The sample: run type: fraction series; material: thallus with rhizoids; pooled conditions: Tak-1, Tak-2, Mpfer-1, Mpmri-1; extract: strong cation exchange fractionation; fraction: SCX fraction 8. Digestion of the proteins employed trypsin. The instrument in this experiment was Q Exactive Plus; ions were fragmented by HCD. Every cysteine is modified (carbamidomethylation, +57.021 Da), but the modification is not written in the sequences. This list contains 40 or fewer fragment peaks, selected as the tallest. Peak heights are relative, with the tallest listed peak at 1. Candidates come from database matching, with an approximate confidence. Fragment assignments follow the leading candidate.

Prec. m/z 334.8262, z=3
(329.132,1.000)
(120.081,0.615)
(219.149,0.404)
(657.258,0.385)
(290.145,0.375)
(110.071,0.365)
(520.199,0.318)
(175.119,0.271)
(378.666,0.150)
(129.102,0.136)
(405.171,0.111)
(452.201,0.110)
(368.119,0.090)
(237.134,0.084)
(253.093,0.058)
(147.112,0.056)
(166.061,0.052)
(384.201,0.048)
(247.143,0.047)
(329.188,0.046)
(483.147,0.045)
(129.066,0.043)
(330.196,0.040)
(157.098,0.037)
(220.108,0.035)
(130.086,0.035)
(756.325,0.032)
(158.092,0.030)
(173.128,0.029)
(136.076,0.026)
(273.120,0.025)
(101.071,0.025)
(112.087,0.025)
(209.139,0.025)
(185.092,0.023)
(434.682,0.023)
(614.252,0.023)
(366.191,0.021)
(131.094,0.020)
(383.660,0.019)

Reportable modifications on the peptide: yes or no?
No.

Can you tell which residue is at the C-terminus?
R, that is, arginine.

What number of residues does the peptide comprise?
Peptide length = 8 residues.

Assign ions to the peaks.
175.119 is y1 | 290.145 is y2 | 405.171 is y3 | 520.199 is y4 | 657.258 is y5 | 329.132 is y5++ | 756.325 is y6 | 378.666 is y6++ | 452.201 is y7++ | 247.143 is b2 | 158.092 is y1-NH3 | 273.120 is y2-NH3 | 219.149 is a2 | 209.139 is int(VH-CO) | 237.134 is int(VH) | 253.093 is int(HD) | 368.119 is int(HDD) | 384.201 is int(FVH) | 483.147 is int(HDDD) | 110.071 is immonium H | 112.087 is immonium R-NH3 | 120.081 is immonium F

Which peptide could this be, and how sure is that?
VFVHDDDR
Posterior probability: 99%
Lower-ranked matches: none

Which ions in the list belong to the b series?
b2.

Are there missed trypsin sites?
None.

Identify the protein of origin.
ATP-dependent 6-phosphofructokinase (PFK, A0A176VE92), residues 140 to 147.